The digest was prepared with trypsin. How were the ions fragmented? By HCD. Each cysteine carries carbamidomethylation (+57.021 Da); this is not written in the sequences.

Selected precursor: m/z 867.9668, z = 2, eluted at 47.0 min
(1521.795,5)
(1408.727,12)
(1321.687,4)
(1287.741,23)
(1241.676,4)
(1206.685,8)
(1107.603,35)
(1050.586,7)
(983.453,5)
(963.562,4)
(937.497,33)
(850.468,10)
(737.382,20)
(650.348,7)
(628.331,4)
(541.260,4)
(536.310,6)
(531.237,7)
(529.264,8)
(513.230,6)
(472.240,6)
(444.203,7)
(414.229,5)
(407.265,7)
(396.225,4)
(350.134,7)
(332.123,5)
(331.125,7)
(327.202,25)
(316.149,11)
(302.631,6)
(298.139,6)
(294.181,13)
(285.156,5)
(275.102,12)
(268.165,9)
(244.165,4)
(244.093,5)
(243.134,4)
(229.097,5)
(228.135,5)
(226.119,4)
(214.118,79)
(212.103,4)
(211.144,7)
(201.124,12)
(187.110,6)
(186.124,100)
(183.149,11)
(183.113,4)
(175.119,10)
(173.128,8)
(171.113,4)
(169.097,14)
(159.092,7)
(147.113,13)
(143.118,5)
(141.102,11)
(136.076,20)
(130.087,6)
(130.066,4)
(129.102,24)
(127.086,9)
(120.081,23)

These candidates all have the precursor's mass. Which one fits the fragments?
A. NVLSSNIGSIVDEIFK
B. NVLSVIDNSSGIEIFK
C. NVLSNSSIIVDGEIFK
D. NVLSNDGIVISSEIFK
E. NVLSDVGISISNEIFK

The answer is E, NVLSDVGISISNEIFK. Matched b and y ions stand at 10 for A, 10 for B, 10 for C, 10 for D and 19 for E.

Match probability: 99%
Peak annotations:
120.081 Imm-F
129.102 y1-18
130.087 y1-17
143.118 internal GI-28
147.113 y1
171.113 internal GI
173.128 internal LS-28
183.113 internal LS-18
186.124 a2
201.124 internal LS
214.118 b2
243.134 internal EI
244.093 internal NE
294.181 y2
298.139 internal LSD-18
316.149 internal LSD
327.202 b3
331.125 internal SNE
396.225 b4-18
407.265 y3
414.229 b4
529.264 b5
536.310 y4
628.331 b6
650.348 y5
737.382 y6
850.468 y7
937.497 y8
1050.586 y9
1107.603 y10
1206.685 y11
1321.687 y12
1408.727 y13
1521.795 y14